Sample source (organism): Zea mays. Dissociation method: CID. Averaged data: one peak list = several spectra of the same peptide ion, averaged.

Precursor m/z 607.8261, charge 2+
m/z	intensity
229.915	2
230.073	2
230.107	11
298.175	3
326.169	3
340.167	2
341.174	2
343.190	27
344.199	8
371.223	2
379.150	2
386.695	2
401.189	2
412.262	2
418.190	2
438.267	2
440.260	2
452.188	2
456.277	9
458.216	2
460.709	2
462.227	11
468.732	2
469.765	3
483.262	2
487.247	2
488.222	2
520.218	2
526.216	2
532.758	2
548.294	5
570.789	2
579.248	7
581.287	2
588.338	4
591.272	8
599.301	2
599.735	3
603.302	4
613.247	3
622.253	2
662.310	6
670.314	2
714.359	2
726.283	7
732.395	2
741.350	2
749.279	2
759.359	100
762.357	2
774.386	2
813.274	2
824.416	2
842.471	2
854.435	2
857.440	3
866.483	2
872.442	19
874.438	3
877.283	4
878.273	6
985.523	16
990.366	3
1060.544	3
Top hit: TQLIPAEPMSK - 0.99
Elemental formula: C53H91N13O17S | Calculated mass: 1213.6377 Da | Bonds covered: 6 of 10 | Stretches of unproven order: T1-Q2, P8-K11
Peak identities:
- 462.227: y4
- 591.272: y5
- 662.310: y6
- 759.359: y7
- 872.442: y8
- 985.523: y9
- 230.107: b2
- 343.190: b3
- 456.277: b4
- 741.350: y7-H2O
- 854.435: y8-H2O
- 548.294: y10-H2O(2+)
- 326.169: b3-NH3
- 438.267: b4-H2O
- 599.301: precursor-NH3(2+)
- 613.247: internal PAEPMS
- 344.199: b3 13C